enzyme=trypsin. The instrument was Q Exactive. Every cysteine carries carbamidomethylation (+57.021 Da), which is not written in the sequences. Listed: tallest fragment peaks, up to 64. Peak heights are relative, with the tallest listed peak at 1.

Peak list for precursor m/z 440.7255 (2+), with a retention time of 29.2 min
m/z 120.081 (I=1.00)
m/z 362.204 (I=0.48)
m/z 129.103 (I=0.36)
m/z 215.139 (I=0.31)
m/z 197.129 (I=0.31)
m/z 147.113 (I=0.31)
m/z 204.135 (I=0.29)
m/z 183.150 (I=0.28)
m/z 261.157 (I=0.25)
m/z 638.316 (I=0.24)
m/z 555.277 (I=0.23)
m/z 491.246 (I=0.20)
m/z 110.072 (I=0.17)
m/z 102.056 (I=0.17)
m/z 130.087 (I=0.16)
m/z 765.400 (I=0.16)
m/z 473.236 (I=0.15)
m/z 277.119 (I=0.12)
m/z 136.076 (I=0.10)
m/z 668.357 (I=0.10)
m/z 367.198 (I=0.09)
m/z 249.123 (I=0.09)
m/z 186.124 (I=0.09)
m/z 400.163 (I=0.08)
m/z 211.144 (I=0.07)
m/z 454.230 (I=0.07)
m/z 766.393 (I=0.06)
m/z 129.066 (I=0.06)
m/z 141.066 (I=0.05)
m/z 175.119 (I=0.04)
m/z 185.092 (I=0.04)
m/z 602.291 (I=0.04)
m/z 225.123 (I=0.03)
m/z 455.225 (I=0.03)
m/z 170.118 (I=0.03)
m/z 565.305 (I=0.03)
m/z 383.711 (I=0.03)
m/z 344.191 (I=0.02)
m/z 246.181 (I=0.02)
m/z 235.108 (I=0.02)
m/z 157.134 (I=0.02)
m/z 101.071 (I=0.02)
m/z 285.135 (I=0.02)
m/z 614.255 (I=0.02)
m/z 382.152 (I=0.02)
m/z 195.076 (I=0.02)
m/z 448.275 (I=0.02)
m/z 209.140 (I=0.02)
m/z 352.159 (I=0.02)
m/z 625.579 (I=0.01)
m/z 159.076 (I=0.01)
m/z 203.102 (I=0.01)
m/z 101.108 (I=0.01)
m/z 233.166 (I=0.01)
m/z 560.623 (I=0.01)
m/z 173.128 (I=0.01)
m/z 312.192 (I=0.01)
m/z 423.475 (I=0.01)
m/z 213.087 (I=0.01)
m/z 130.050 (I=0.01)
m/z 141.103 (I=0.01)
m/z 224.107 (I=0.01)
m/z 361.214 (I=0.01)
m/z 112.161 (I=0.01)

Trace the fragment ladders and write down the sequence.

Charge 2+ and m/z 440.7255 put the neutral mass of the precursor at 879.436 Da.

Take water plus a proton (19.018) as the start and read the y series from the C-terminus:
y1 147.113: +128.095 = K
y2 204.135: +57.022 = G
y3 261.157: +57.022 = G
y4 362.204: +101.047 = T
y5 491.246: +129.042 = E
y6 638.316: +147.070 = F
Delta mass, final y ion to intact peptide (MH+): 242.13 = a gap that may be E + L/I, or K + N (this step gives no order)

Combined: {242.13}FETGGK. These steps give only the mass of each gap.

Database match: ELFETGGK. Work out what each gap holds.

242.13 = EL (calculated 242.127)
Its calculated mass is 879.434 Da, and the precursor gives 879.436.

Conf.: very high, 99%
Peaks accounted for:
* 147.113 = y(1)
* 204.135 = y(2)
* 261.157 = y(3)
* 362.204 = y(4)
* 491.246 = y(5)
* 638.316 = y(6)
* 129.103 = y(1)-18
* 130.087 = y(1)-17
* 186.124 = y(2)-18
* 344.191 = y(4)-18
* 473.236 = y(5)-18
* 367.198 = y(7)-18^2
* 225.123 = b(2)-18
* 102.056 = a(1)
* 215.139 = a(2)
* 141.066 = int. TG-18
* 159.076 = int. TG
* 249.123 = int. FE-28
* 277.119 = int. FE
* 101.108 = immonium K
* 120.081 = immonium F